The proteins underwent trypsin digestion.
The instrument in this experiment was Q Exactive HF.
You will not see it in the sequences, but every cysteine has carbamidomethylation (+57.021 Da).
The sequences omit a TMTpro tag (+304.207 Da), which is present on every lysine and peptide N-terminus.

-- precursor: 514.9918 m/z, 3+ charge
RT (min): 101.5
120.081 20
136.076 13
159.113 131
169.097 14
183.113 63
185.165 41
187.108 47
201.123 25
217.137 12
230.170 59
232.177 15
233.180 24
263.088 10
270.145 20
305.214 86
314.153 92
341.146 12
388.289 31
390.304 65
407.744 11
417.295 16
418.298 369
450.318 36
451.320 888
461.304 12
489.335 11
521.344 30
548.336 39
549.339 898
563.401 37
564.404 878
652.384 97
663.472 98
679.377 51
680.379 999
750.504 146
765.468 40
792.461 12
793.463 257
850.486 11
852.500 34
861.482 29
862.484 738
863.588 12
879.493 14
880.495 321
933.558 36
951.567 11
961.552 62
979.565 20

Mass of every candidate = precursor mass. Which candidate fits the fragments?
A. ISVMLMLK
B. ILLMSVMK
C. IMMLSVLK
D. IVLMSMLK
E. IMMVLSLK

IMMLSVLK, choice C. The matched b and y ions number 4 for A, 2 for B, 11 for C, 4 for D and 7 for E.

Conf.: near certain
Annotated peaks: 680.38 b3; 549.34 b2; 451.32 y1; 564.40 y2; 862.48 b5-H2O; 418.30 b1; 880.50 b5; 793.46 b4; 750.50 y4; 159.11 int SV-CO; 663.47 y3; 652.38 a3; 305.21 whole tag; 390.30 a1; 183.11 int LS-H2O; 961.55 b6-H2O; 187.11 int SV; 765.47 a4; 852.50 a5; 521.34 a2; 201.12 int LS; 979.57 b6; 169.10 int SV-H2O; 863.59 y5; 951.57 a6; 263.09 int MM